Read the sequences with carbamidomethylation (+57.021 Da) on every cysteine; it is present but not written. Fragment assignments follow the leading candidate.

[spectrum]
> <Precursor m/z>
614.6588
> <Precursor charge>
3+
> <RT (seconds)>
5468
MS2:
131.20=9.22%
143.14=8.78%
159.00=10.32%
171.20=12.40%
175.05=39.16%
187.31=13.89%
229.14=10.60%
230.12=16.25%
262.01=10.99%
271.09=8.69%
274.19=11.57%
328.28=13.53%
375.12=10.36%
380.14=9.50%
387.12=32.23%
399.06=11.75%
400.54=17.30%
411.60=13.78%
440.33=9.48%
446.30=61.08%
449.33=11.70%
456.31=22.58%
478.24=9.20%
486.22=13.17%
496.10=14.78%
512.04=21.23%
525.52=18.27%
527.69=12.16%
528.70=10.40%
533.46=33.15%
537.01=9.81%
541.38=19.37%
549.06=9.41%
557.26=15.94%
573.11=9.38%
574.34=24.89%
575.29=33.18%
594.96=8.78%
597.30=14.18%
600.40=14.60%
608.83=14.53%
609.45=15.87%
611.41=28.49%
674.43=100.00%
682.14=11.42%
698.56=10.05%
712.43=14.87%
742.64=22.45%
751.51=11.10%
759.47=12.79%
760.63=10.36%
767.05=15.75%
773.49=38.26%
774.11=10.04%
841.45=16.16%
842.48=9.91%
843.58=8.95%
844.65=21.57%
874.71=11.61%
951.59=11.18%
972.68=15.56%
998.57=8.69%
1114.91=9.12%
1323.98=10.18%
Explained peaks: 175.05 y1+ +R | 446.30 y4+ +AIS | 575.29 y5+ +E | 674.43 y6+ +V | 773.49 y7+ +V | 387.12 y7++ | 844.65 y8+ +A | 972.68 y9+ +Q | 159.00 b2+ +AS | 486.22 b5+ +PDD | 557.26 b6+ +A | 998.57 b10+ | 131.20 a2+ | 608.83 prec-H2O+++
Candidates:
* ASPDDALVTQAVVEAISR (high)
Modifications: none; Monoisotopic mass: 1840.9531 Da; Matched intensity: 38%; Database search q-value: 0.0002; Source protein: GTP 3',8-cyclase (moaA, B7KQF2); Species: Methylorubrum extorquens

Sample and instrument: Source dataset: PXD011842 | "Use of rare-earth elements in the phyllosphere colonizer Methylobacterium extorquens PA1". Sample species: Methylorubrum extorquens PA1. Sample conditions: strain: PA1; material: bacterial cells. Proteolysis: trypsin. The instrument in this experiment was Orbitrap Fusion; ions were fragmented by HCD. Fragments were measured at unit resolution, so match them within 0.5 m/z.